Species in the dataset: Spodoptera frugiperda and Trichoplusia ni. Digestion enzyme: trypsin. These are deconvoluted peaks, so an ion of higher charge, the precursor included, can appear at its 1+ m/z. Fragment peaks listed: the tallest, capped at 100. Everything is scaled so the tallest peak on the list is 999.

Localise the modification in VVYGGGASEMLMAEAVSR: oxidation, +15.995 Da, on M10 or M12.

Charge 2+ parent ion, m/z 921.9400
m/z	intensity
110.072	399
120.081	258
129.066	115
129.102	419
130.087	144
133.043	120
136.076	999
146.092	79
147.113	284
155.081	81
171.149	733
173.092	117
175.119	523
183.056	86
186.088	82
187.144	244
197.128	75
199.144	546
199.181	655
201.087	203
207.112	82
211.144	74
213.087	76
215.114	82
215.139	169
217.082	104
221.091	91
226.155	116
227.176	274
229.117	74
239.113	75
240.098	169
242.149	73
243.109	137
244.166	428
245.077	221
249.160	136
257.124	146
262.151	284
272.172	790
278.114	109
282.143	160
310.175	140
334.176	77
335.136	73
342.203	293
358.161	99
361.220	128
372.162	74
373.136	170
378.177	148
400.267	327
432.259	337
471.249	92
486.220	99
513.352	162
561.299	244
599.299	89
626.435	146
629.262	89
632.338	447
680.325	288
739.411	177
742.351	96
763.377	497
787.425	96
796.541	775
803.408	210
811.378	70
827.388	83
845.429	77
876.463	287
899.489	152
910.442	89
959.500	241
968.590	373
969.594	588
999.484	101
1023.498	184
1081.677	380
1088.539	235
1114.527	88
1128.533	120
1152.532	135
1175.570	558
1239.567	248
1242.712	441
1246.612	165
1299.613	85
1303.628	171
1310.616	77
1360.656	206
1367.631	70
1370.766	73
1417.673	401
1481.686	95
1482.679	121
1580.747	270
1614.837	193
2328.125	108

The site is M10, and the peptide is written VVYGGGASEM[Oxidation]LMAEAVSR. Supporting ion data: y7 at 763.377 and y8 at 876.463. Fit: M10, not M12.

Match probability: 0.99
Explained peaks: 136.076 is imm. Y; 171.149 is a2; 175.119 is y1; 186.088 is int(GGA); 199.144 is b2; 243.109 is int(GGGA); 262.151 is y2; 278.114 is int(YGG); 335.136 is int(YGGG); 361.220 is y3; 432.259 is y4; 561.299 is y5; 632.338 is y6; 763.377 is y7; 876.463 is y8; 959.500 is y9-CH4SO; 1023.498 is y9; 1088.539 is y10-CH4SO; 1152.532 is y10; 1175.570 is y11-CH4SO; 1239.567 is y11; 1246.612 is y12-CH4SO; 1303.628 is y13-CH4SO; 1310.616 is y12; 1360.656 is y14-CH4SO; 1367.631 is y13; 1417.673 is y15-CH4SO; 1481.686 is y15; 1482.679 is y15 isotope; 1580.747 is y16-CH4SO